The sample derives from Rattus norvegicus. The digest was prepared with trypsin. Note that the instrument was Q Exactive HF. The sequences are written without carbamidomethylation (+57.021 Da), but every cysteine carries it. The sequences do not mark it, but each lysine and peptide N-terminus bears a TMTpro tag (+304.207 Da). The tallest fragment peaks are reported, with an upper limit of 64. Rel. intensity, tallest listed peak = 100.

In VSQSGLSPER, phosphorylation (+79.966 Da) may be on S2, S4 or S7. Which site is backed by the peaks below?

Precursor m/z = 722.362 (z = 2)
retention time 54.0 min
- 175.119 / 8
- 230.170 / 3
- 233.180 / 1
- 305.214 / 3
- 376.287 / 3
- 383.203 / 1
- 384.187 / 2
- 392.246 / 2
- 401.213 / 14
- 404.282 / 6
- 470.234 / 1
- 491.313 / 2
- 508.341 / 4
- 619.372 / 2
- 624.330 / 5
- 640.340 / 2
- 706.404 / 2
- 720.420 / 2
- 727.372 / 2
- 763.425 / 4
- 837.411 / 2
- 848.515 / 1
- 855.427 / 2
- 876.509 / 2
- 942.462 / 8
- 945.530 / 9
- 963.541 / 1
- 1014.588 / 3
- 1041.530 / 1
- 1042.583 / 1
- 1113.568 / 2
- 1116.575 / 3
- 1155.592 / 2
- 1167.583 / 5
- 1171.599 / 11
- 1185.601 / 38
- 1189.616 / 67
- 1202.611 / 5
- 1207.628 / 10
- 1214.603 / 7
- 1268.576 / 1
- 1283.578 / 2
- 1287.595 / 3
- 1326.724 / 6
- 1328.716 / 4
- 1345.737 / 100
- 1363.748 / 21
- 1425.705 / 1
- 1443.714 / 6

The site is S7: VSQSGLS(ph)PER. The ions b4 at 706.404, b5 at 763.425 and b6 at 876.509 fit S7 and not S4. There is a fit between b4 at 706.404, b5 at 763.425 and b6 at 876.509 and S7, and none between b4 at 706.404, b5 at 763.425 and b6 at 876.509 and S2.

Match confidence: 0.99
Matched peaks:
175.119,y1
305.214,whole tag
376.287,a1
383.203,y3-H2O
384.187,y3-NH3
401.213,y3
404.282,b1
470.234,y4-H3PO4
491.313,b2
619.372,b3
640.340,y6-H3PO4
706.404,b4
727.372,y7-H3PO4
763.425,b5
848.515,a6
855.427,y8-H3PO4
876.509,b6
942.462,y9-H3PO4
945.530,b7-H3PO4
1042.583,b8-H3PO4
1443.714,p